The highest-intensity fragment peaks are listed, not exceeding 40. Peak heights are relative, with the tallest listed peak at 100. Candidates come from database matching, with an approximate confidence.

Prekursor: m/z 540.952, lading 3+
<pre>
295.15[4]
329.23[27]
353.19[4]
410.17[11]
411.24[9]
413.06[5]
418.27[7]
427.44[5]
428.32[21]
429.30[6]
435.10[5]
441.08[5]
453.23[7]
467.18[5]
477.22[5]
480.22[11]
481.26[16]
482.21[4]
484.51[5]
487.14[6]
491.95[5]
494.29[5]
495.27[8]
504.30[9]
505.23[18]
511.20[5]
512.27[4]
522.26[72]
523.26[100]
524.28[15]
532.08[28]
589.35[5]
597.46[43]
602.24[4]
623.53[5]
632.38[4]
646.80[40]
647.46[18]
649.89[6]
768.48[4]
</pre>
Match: TM[Oxidation]EQFSINLIVGPR, strong
PTMs: oxidation on M2; Share of listed intensity explained: 52%; Bonds covered: 3 of 13; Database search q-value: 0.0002; Taxon: Equus caballus; Measured neutral mass: 1619.834 Da; Residues the ladder does not order: T1-I7, N8-I10, G12-R14
Peak assignments: 329.23 (y3); 410.17 (y4-H2O); 428.32 (y4); 429.30 (y4 isotope); 523.26 (y5-H2O); 524.28 (y5-H2O isotope); 532.08 (b9-H2O++); 597.46 (b10++); 646.80 (b11++); 768.48 (y7)

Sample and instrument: The sample originates from Equus caballus. Proteins were proteolysed with trypsin. MS instrument: Orbitrap Fusion. The fragment scans are low resolution (about ±0.5 m/z).